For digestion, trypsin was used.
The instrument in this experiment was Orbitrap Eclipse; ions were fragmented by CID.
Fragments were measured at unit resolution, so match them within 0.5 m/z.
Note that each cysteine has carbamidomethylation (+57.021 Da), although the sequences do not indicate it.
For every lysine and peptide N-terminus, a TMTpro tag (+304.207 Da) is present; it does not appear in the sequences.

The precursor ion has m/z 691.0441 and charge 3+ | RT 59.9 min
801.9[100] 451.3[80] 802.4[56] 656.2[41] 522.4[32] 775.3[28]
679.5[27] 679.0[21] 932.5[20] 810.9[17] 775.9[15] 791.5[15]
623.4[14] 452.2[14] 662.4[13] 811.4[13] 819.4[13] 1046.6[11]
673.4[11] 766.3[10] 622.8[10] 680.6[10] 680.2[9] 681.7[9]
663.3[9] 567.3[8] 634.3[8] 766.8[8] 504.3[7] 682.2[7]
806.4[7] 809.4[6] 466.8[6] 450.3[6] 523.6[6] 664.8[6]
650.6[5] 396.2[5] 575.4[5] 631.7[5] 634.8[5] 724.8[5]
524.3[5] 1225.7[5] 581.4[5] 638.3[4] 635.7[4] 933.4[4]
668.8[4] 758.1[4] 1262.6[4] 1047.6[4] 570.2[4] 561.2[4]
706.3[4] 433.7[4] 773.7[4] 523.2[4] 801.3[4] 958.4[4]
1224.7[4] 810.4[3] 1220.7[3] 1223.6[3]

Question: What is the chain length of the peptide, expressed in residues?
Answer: 14 residues long.

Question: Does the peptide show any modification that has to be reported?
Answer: No reportable modification.

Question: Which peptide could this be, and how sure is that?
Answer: TGQDLLNSEEGTAK (99%)

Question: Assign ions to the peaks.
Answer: 451.3 y1 | 522.4 y2 | 623.4 y3 | 809.4 y5 | 570.2 y8^2+ | 706.3 b4 | 819.4 b5 | 932.5 b6 | 1046.6 b7 | 567.3 b8^2+ | 1262.6 b9 | 775.3 b12^2+ | 810.9 b13^2+ | 662.4 y4-H2O | 622.8 b9-H2O^2+ | 766.3 b12-H2O^2+ | 801.9 b13-H2O^2+ | 791.5 y5-H2O or a5 | 452.2 y1 M+1 | 523.2 y2 M+1 | 810.4 y5 M+1 | 933.4 b6 M+1 | 1047.6 b7 M+1

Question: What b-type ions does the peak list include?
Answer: b4, b5, b6, b7, b8, b9, b12 and b13.

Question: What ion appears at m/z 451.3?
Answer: For m/z 451.3, the assignment is y1: the last residue (K), charge 1+.

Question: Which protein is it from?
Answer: Diaminobutyrate-pyruvate transaminase & L-2,4-diaminobutyrate decarboxylase (KY5_6408c, A0A291QIU2), residues 494 to 507.

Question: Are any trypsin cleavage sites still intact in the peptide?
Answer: It has none.